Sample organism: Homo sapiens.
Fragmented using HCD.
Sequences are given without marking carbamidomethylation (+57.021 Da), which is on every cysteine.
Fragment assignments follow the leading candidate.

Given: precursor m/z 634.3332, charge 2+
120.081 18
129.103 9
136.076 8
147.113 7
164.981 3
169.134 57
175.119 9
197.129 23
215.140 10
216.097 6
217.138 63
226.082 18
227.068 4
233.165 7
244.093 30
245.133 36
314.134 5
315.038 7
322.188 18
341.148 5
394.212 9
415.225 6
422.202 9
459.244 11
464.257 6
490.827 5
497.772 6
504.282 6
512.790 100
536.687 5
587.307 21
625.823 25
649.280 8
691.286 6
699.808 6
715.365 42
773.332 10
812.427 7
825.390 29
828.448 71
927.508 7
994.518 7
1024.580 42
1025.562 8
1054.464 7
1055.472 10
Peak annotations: [(512.790, "y8²⁺"), (828.448, "y6"), (169.134, "int PV-CO"), (1024.580, "y8"), (715.365, "y5"), (244.093, "b2"), (625.823, "precursor-NH3²⁺"), (197.129, "int PV"), (587.307, "y4"), (322.188, "y2"), (226.082, "b2-H2O"), (120.081, "F immonium"), (459.244, "y3"), (422.202, "b4-H2O"), (175.119, "y1"), (927.508, "y7"), (216.097, "a2"), (504.282, "y8-NH3²⁺"), (464.257, "y7²⁺"), (341.148, "b3"), (227.068, "b2-NH3")]
Call: ENPVLQQHFR - 0.99
PTMs: none
Formula: C56H86N18O16
Monoisotopic mass: 1266.6469 Da
Precursor mass error: +3.9 ppm
Intensity explained: 65%
Protein match: X-ray repair cross-complementing protein 6 (XRCC6, P12956)
Residues: 479-488
Species: Homo sapiens
Precursor neutral mass: 1266.652 Da